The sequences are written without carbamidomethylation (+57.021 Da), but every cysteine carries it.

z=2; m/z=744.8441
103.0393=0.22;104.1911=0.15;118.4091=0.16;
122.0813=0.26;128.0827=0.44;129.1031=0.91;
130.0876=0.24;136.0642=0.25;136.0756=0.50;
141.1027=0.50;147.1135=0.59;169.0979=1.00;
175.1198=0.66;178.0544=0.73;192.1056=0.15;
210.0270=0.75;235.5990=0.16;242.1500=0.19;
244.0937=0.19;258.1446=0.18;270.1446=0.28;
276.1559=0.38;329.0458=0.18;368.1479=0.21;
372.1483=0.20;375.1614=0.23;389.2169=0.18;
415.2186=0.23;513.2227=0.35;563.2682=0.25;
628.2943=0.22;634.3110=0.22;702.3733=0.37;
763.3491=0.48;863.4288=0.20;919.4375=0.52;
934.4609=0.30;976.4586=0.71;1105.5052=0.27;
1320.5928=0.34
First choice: PATNEGGVEAASEEK - 99%
Elemental formula: C60H97N17O27; Theoretical neutral mass: 1487.6740 Da; Error: -0.2 ppm; Share of listed intensity explained: 51%; Bonds covered: 10 of 14; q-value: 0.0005; Organism: Saccharomyces cerevisiae; Measured neutral mass: 1487.674 Da; Specificity: one end was not made by the enzyme; Stretches of unproven order: P1-A2, G7-V8, A11-E13
Fragment assignments: [(147.1135, "y1"), (276.1559, "y2"), (563.2682, "y5"), (634.3110, "y6"), (763.3491, "y7"), (919.4375, "y9"), (976.4586, "y10"), (1105.5052, "y11"), (1320.5928, "y13"), (169.0979, "b2"), (270.1446, "b3"), (129.1031, "y1-H2O"), (130.0876, "y1-NH3"), (258.1446, "y2-H2O"), (141.1027, "a2"), (242.1500, "a3"), (244.0937, "int(NE)")]

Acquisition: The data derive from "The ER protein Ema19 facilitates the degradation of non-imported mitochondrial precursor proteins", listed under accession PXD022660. Organisms in this study: Chlamydomonas reinhardtii and Saccharomyces cerevisiae. Conditions of this sample: material: cell lysate; medium: full medium with 2% glucose; extract: GFP-Trap co-immunoprecipitation, on-bead tryptic digest. The digestion used trypsin. MS instrument: Q Exactive HF. Note that fragments of known charge are reported as if singly charged.